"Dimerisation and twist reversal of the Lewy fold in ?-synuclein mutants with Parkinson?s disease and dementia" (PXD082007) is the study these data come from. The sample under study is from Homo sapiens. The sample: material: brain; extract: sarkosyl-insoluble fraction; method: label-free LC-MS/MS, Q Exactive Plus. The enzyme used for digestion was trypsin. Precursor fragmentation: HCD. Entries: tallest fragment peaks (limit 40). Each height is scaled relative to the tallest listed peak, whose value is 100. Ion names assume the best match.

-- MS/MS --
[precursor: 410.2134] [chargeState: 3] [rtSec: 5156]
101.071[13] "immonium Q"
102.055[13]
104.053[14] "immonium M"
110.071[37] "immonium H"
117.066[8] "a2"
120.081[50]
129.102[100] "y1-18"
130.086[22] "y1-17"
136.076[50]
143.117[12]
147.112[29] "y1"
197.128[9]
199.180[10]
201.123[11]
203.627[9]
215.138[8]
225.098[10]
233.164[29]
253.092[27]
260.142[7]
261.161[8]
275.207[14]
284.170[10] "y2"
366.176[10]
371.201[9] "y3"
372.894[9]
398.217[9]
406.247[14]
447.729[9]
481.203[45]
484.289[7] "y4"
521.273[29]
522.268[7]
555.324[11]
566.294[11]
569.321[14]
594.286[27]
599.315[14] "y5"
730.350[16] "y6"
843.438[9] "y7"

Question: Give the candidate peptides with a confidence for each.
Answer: GSQILMDLSHK
Assignment confidence: probable, 90%
Close rivals: -

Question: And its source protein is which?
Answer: E3 ubiquitin-protein ligase NEURL1 (NEURL1, O76050), residues 71 to 81.

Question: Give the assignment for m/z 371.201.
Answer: The signal at m/z 371.201 is annotated y3: the last 3 residues (SHK), charge 1+.